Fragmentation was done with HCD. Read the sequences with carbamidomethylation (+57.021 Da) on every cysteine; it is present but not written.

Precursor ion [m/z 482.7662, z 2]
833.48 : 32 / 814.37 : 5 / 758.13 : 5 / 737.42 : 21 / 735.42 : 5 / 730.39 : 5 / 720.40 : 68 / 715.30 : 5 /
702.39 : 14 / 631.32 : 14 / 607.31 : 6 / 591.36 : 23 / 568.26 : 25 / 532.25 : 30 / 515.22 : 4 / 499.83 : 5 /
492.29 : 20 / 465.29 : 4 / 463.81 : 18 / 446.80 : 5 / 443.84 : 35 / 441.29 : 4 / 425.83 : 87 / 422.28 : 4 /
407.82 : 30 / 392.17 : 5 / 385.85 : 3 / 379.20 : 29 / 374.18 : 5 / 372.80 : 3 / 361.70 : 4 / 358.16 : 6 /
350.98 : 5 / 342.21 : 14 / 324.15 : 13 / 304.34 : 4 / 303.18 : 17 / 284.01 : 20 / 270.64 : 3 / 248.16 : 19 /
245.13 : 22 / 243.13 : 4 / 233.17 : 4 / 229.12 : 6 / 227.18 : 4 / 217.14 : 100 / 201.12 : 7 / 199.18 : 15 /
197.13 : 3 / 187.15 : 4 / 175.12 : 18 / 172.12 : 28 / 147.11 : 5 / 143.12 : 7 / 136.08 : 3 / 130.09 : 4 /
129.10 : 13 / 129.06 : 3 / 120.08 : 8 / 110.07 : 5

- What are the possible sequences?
  MLEVLMTK, 99%

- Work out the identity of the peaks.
  217.14 a2, 720.40 y6, 833.48 y7, 379.20 y3, 591.36 y5, 245.13 b2, 492.29 y4, 248.16 y2, 702.39 y6-H2O, 342.21 internal-LEV, 129.10 y1-H2O, 374.18 b3, 147.11 y1, 130.09 y1-NH3